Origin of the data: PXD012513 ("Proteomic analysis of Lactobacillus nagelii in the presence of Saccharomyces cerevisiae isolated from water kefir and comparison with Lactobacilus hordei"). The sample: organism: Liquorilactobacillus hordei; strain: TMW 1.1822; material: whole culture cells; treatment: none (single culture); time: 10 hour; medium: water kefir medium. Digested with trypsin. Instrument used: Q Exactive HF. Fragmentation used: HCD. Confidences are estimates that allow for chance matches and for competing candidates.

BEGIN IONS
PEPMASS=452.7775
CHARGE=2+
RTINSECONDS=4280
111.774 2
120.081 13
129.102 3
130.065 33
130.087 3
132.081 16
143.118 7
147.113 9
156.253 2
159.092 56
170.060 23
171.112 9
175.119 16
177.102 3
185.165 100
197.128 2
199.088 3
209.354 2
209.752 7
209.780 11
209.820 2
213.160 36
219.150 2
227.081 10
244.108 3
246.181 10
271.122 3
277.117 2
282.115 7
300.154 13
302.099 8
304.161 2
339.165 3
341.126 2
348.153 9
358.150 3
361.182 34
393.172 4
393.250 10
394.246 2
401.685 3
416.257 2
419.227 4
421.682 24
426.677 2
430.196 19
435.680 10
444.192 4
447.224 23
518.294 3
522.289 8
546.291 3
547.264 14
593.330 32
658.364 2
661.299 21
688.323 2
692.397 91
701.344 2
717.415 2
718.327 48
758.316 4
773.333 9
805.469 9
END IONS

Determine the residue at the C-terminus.
Lysine, symbol K.

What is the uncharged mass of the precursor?
Neutral mass = 2 × (m/z − 1.00728) = 903.540 Da.

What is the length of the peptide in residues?
Number of residues: 8.

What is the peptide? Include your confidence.
VIVAEFVK [0.99]

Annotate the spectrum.
120.081 Imm-F, 129.102 y1-H2O, 130.087 y1-NH3, 147.113 y1, 185.165 a2, 213.160 b2, 246.181 y2, 300.154 internal-VAE, 348.153 internal-AEF, 393.250 y3, 447.224 internal-VAEF, 522.289 y4, 593.330 y5, 692.397 y6

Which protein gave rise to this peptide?
Cell division protein FtsA (ftsA, A0A3S6QPR8, Liquorilactobacillus hordei), residues 19 to 26.

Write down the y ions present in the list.
y1, y2, y3, y4, y5 and y6.

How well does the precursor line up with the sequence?
By calculation the m/z is 452.7788, which means an error of -2.8 ppm.